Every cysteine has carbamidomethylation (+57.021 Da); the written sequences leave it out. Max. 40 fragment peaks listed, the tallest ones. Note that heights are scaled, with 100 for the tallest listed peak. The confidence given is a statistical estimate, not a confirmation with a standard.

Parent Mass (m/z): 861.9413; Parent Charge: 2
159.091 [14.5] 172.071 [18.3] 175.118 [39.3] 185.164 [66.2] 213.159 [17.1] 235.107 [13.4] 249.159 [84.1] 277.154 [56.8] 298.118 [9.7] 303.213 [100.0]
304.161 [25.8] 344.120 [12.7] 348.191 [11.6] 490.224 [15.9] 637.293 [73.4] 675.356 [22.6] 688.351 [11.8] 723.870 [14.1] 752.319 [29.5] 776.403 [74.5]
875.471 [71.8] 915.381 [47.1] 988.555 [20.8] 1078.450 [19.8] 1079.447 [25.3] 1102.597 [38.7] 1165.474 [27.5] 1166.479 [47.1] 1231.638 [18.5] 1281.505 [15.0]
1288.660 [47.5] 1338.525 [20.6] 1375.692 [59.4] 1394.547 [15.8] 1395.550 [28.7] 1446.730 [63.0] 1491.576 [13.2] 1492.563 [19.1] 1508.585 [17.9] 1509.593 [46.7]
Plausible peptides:
1) IYASGENLVTWADKR (confidence 99%)
Mods: none
Chemical formula: C77H119N21O24
Intensity explained: 55%
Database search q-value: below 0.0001
Protein match: SusC-like TonB-dependent receptor (Fjoh_4814, A5FAF5)
Residues: 1049-1063
Measured neutral mass: 1721.868 Da
Peak labels:
y1 +R: 175.12
y2 +K: 303.21
y5 +WAD: 675.36
y6 +T: 776.40
y7 +V: 875.47
y8 +L: 988.56
y9 +N: 1102.60
y10 +E: 1231.64
y11 +G: 1288.66
y12 +S: 1375.69
y12²⁺: 688.35
y13 +A: 1446.73
y13²⁺: 723.87
b2 +IY: 277.15
b3 +A: 348.19
a2: 249.16
internal YA: 235.11
W immonium: 159.09
Likely interfering peptide: IVNGGDSYYDFGEER/2 at m/z 860.87, with b2 213.16, y2 304.16, y4 490.22, y5 637.29, y6 752.32, y7 915.38, y8 1078.45, y9 1165.47, y12 1394.55, y13 1508.59

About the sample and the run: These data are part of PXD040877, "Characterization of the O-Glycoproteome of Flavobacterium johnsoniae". Sample from Flavobacterium johnsoniae UW101. Sample details: strain: UW101; extract: SDS-PAGE gel bands, trypsin digest. Proteolysis: trypsin. Data acquired on Orbitrap Fusion Lumos.